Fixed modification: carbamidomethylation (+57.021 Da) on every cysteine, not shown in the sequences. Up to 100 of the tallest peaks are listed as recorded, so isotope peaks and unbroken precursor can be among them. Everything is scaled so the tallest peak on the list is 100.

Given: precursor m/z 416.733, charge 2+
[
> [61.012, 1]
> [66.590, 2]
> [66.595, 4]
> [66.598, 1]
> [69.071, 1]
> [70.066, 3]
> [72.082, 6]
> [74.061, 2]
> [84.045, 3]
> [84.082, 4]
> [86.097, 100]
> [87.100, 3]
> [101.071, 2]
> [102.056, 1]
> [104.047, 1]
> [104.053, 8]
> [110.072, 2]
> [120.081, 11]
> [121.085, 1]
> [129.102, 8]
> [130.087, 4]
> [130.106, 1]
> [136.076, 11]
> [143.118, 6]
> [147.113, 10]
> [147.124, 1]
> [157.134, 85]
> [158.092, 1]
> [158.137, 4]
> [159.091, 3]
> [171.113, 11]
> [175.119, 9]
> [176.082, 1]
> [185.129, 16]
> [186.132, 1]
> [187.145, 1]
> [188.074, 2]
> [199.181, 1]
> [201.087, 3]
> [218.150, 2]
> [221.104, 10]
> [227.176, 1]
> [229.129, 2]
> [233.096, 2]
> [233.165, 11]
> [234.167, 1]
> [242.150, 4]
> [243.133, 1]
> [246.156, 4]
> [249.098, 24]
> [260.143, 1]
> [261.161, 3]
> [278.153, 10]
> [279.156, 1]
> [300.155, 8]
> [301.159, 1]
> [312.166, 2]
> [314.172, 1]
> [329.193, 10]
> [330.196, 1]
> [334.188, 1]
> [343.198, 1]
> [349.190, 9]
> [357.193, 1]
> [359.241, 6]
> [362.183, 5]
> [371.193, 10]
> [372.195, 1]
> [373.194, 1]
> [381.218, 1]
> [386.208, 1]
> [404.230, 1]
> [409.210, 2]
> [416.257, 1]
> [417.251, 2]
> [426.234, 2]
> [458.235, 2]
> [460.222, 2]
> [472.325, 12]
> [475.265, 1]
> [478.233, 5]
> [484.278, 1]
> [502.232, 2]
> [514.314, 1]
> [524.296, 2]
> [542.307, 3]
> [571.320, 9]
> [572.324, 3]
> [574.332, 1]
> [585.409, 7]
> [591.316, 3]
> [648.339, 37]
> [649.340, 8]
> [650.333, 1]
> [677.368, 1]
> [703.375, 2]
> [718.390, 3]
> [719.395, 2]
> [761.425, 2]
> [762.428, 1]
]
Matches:
- ALGLEAMK: 0.99
Modified residues: none | Cleavages seen: 7 of 7 | Source protein: Protease DO family protein (MXAN_0934, Q1DDS8) | Location: 317-324 | Species: Myxococcus xanthus
Explained peaks:
m/z 147.113: y1
m/z 278.153: y2
m/z 349.190: y3
m/z 478.233: y4
m/z 591.316: y5
m/z 648.339: y6
m/z 761.425: y7
m/z 381.218: y7^2
m/z 185.129: b2
m/z 242.150: b3
m/z 484.278: b5
m/z 129.102: y1-18
m/z 130.087: y1-17
m/z 260.143: y2-18
m/z 460.222: y4-18
m/z 157.134: a2
m/z 143.118: int. LG-28
m/z 171.113: int. LG
m/z 201.087: int. EA
m/z 243.133: int. LE
m/z 300.155: int. GLE
m/z 314.172: int. LEA
m/z 371.193: int. GLEA
m/z 84.045: imm. E-18
m/z 84.082: imm. K-17
m/z 86.097: imm. L/I
m/z 102.056: imm. E
m/z 104.053: imm. M
m/z 87.100: imm. L/I isotope
m/z 130.106: y1-18 isotope
m/z 158.137: a2 isotope
m/z 186.132: b2 isotope
m/z 279.156: y2 isotope
m/z 301.159: int. GLE isotope
m/z 372.195: int. GLEA isotope
m/z 649.340: y6 isotope
m/z 762.428: y7 isotope

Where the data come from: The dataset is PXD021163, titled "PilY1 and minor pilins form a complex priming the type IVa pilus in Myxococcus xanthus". This one is from Myxococcus xanthus DK 1622. The sample: strain: DK1622 derivative. Digestion of the proteins employed trypsin. The instrument used was Q Exactive.